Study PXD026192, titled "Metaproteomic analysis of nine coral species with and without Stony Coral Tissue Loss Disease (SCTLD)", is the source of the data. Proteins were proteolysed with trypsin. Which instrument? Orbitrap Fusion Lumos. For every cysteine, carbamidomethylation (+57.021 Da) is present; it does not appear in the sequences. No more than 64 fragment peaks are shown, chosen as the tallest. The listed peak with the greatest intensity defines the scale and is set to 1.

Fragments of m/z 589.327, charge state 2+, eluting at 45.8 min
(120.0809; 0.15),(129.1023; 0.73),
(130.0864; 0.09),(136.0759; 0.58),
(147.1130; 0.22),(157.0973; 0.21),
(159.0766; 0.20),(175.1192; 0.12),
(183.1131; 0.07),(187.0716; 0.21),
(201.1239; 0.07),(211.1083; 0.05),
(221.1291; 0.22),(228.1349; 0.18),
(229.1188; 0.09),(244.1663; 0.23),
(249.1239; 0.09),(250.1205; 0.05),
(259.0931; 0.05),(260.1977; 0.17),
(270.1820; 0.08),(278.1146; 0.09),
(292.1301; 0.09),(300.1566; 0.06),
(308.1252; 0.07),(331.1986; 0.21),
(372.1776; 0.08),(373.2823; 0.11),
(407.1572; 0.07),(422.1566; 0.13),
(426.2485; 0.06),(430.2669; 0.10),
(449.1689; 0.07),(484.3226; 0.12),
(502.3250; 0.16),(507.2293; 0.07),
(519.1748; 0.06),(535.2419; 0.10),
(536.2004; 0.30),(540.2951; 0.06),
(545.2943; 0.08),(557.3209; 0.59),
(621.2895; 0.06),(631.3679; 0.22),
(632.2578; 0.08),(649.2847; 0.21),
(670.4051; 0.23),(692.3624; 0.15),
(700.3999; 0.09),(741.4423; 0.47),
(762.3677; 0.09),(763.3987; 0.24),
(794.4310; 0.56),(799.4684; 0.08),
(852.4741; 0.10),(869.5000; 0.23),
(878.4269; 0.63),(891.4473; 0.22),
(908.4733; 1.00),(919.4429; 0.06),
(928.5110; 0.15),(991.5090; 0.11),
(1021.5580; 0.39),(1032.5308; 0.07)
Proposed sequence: GVINYEEIIK 99%
Modifications: none
Bonds covered: 8 of 9
Labelled peaks: 129.1023 [a2], 130.0864 [y1-NH3], 136.0759 [imm Y], 147.1130 [y1], 157.0973 [b2], 228.1349 [IN internal], 250.1205 [NY-CO internal], 259.0931 [EE internal], 260.1977 [y2], 270.1820 [b3], 278.1146 [NY internal], 372.1776 [EEI internal], 373.2823 [y3], 407.1572 [NYE internal], 422.1566 [YEE internal], 502.3250 [y4], 535.2419 [YEEI internal], 536.2004 [NYEE internal], 631.3679 [y5], 794.4310 [y6], 891.4473 [y7-NH3], 908.4733 [y7], 1021.5580 [y8]
Likely also present: TFEVTDLPVR/2 at m/z 588.82, with 175.1192 [y1], 249.1239 [b2], 484.3226 [y4], 700.3999 [y6], 799.4684 [y7], 928.5110 [y8]